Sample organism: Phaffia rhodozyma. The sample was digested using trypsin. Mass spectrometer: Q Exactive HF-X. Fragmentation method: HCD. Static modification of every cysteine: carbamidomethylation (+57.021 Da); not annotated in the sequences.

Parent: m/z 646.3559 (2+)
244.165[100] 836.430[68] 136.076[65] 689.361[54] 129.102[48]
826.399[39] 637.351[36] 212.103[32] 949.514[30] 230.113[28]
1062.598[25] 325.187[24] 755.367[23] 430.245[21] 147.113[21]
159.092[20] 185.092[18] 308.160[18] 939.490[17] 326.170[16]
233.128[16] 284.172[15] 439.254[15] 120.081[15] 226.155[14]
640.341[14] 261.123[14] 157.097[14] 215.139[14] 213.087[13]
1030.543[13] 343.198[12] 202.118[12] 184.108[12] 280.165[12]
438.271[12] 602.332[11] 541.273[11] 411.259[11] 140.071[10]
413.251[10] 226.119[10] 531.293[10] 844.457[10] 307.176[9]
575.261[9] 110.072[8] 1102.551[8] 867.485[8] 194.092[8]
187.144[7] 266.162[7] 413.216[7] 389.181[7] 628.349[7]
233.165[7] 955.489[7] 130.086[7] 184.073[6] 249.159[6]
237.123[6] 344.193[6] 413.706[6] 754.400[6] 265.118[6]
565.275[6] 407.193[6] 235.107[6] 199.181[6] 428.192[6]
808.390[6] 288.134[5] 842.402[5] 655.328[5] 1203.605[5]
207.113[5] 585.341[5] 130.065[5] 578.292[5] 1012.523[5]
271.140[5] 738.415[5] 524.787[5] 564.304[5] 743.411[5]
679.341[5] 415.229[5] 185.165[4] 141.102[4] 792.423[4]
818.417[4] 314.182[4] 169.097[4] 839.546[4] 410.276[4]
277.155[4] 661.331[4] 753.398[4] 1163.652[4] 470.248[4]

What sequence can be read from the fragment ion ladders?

The precursor has m/z 646.3559 and charge 2+, which gives a neutral mass of 1290.697 Da.

The y series is read from the C-terminus and starts from water plus a proton (19.018):
y1 147.113: +128.095 = K
y2 244.165: +97.052 = P
y3 430.245: +186.080 = W
y4 531.293: +101.048 = T
y5 602.332: +71.039 = A
y6 689.361: +87.029 = S
y7 836.430: +147.069 = F
y8 949.514: +113.084 = L/I
y9 1062.598: +113.084 = L/I
y10 1163.652: +101.054 = T
Remainder from the last y ion to MH+: 128.05 = Q

b ladder from the N-terminus, baseline proton = 1.007:
b2 230.113: +229.106 = possibly Q + T
b3 343.198: +113.085 = L/I

The peptide QTLLFSATWPK is the match, with a theoretical mass of 1290.697 Da. Caveat: nothing in these steps tells L from I.

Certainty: 0.99
Marked peaks: Imm-F = 120.081, y1-H2O = 129.102, y1-NH3 = 130.086, y1 = 147.113, Imm-W = 159.092, internal TL-CO = 187.144, a2 = 202.118, internal FS-CO = 207.113, b2-H2O = 212.103, b2-NH3 = 213.087, internal TL = 215.139, y2-H2O = 226.155, b2 = 230.113, internal FS = 235.107, y2 = 244.165, internal TW = 288.134, b3-H2O = 325.187, b3-NH3 = 326.170, b3 = 343.198, internal FSAT = 407.193, y3-NH3 = 413.216, y3 = 430.245, b4-H2O = 438.271, b4-NH3 = 439.254, y4 = 531.293, b5-H2O = 585.341, y5 = 602.332, precursor-H2O++ = 637.351, y6 = 689.361, b7-H2O = 743.411, y7-H2O = 818.417, y7 = 836.430, b8-H2O = 844.457, y8 = 949.514, b9-H2O = 1030.543, y9 = 1062.598, y10 = 1163.652